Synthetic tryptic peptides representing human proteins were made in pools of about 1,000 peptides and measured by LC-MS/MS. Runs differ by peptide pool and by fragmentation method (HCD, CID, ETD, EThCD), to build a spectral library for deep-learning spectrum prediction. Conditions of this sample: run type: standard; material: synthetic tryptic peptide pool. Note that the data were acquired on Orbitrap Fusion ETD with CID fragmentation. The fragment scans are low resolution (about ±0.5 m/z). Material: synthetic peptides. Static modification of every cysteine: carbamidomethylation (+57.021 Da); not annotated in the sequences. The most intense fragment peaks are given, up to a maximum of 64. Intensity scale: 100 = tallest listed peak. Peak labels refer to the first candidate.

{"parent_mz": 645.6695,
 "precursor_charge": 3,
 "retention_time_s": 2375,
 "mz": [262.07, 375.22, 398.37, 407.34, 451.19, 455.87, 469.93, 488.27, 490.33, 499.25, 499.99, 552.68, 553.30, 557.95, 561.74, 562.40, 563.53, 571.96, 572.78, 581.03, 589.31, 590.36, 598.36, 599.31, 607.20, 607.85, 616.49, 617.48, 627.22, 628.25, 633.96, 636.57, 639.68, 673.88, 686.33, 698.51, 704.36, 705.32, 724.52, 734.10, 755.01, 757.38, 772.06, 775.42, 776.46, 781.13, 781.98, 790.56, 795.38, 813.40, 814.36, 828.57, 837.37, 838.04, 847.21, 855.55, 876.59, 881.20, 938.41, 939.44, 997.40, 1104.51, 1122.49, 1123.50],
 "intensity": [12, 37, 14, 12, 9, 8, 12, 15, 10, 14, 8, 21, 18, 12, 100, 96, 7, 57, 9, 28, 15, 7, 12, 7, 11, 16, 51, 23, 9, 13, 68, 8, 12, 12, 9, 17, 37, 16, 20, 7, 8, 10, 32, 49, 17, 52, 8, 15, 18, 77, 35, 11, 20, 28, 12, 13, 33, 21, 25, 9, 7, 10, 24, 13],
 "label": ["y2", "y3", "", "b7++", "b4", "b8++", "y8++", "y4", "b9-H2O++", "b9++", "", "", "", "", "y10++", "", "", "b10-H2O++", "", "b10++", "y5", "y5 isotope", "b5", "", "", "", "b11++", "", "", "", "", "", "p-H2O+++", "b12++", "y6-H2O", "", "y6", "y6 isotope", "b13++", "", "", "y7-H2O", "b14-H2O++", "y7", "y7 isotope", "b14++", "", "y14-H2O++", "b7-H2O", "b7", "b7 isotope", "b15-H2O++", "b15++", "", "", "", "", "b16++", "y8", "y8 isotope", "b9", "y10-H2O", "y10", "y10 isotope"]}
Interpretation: SHLIFSQPSYADTLISR
Confidence in the match: 99%
Other candidates: none in contention
Modified residues: none
Elemental formula: C87H135N23O27
Monoisotopic mass: 1933.9898 Da
Precursor mass error: -1.6 ppm
Intensity explained: 67%